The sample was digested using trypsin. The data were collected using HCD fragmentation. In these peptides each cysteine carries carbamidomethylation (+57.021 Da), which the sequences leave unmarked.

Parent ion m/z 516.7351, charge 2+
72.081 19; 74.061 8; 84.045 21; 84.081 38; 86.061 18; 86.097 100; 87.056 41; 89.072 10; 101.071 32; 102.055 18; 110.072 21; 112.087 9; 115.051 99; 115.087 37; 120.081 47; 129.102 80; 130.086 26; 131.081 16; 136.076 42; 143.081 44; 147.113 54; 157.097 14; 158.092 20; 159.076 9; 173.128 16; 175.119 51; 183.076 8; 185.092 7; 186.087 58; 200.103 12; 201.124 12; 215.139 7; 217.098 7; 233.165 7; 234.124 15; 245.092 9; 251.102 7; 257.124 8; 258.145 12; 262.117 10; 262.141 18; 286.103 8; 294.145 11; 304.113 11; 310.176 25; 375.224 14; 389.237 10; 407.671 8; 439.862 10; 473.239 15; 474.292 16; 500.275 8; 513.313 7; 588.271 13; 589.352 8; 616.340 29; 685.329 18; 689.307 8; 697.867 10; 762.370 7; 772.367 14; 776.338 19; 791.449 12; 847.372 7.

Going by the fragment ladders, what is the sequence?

A neutral mass of 1031.456 Da follows from the precursor at m/z 516.7351 with charge 2+.

y ladder, read from the C-terminal end, beginning with water plus a proton (19.018):
y1 147.113: +128.095 = K
y2 310.176: +163.063 = Y
y3 473.239: +163.063 = Y
y4 588.271: +115.032 = D
y5 689.307: +101.036 = T
y6 776.338: +87.031 = S
y7 847.372: +71.034 = A
Taking the last y ion from MH+ leaves 185.09 = a gap (could be A + N, or G + Q, in either order)

b ladder, read from the N-terminal end, beginning with a proton (1.007):
b ion 115.051: +114.044 = a gap consistent with N, or G + G
b ion 186.087: +71.036 = A
b ion 257.124: +71.037 = A

From these steps alone: [gap 114.044]AASTDYYK.

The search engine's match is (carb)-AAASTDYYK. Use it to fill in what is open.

(carb)-A weighs 114.043, for the gap of 114.044.
Calculated mass 1031.456 Da; observed 1031.456 Da.

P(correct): 99%
Annotation: 115.051 (b1); 129.102 (y1-H2O); 186.087 (b2); 147.113 (y1); 136.076 (Imm-Y); 87.056 (a1); 84.081 (Imm-K-NH3); 130.086 (y1-NH3); 310.176 (y2); 158.092 (a2); 776.338 (y6); 473.239 (y3); 588.271 (y4); 304.113 (STD internal); 286.103 (STD-H2O internal); 689.307 (y5); 257.124 (b3); 74.061 (Imm-T); 847.372 (y7)